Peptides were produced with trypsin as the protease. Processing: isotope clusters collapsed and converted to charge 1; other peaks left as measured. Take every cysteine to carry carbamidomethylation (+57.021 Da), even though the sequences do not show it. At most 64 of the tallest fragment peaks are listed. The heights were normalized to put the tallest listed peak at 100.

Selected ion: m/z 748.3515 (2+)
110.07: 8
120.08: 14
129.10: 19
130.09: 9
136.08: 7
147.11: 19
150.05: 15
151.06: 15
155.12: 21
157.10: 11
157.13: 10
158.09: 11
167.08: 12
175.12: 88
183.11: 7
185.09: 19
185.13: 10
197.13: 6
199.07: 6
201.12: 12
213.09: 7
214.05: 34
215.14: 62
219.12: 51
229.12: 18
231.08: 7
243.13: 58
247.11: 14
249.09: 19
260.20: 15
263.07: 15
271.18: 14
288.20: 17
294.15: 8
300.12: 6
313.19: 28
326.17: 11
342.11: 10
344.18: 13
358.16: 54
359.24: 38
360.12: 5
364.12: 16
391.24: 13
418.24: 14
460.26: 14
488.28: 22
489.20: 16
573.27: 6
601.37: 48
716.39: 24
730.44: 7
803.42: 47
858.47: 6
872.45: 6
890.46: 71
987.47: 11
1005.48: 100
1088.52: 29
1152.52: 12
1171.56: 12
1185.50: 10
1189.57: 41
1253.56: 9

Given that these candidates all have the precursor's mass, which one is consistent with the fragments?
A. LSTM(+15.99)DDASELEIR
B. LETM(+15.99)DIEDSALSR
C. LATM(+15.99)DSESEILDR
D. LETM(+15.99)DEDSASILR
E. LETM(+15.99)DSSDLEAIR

LETM(+15.99)DSSDLEAIR, listed as E.

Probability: 0.99
Peak identities:
157.13 → internal AI-CO
158.09 → y1-NH3
175.12 → y1
185.13 → internal AI
201.12 → internal DL-CO
215.14 → a2
229.12 → internal DL
231.08 → internal TM(+15.99)-H2O
243.13 → b2
249.09 → internal TM(+15.99)
263.07 → internal M(+15.99)D
271.18 → y2-NH3
288.20 → y2
326.17 → b3-H2O
344.18 → b3
358.16 → internal DLE
359.24 → y3
364.12 → internal TM(+15.99)D
488.28 → y4
601.37 → y5
716.39 → y6
803.42 → y7
872.45 → y8-H2O
890.46 → y8
987.47 → y9-H2O
1005.48 → y9
1088.52 → y10-CH4SO
1152.52 → y10
1189.57 → y11-CH4SO
1253.56 → y11